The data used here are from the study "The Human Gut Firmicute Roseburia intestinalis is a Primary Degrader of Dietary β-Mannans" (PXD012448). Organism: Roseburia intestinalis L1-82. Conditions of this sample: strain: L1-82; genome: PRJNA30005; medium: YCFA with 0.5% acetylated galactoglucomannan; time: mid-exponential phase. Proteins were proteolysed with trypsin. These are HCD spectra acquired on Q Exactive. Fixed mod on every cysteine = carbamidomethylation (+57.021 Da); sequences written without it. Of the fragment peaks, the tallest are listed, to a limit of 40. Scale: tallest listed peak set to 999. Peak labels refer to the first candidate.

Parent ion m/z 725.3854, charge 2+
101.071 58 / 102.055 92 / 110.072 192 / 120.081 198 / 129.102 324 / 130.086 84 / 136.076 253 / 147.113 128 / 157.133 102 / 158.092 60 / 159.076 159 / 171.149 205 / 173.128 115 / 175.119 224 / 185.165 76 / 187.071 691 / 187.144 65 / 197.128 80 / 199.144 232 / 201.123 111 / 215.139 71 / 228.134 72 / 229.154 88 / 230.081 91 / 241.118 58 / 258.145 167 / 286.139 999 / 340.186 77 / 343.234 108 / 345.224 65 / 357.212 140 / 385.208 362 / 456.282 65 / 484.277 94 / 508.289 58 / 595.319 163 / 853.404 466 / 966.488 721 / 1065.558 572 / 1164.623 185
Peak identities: 175.119 is y1 +R; 345.224 is y3 +GI; 508.289 is y4 +Y; 595.319 is y5 +S; 853.404 is y7 +EE; 966.488 is y8 +I; 1065.558 is y9 +V; 1164.623 is y10 +V; 187.071 is b2 +GE; 286.139 is b3 +V; 385.208 is b4 +V; 484.277 is b5 +V; 158.092 is y1-NH3; 159.076 is a2; 258.145 is a3; 357.212 is a4; 456.282 is a5; 171.149 is internal VV-CO; 199.144 is internal VV; 102.055 is imm. E; 136.076 is imm. Y
Candidate: GEVVVIEESYGIR
Match probability: 99%
PTMs: none; Molecular formula: C64H104N16O22; Calculated mass: 1448.7511 Da; Explained intensity: 74%; Backbone bonds with an ion: 9 of 12; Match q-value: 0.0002; Neutral mass: 1448.756 Da; Order not shown by the fragments: G1-E2, G11-I12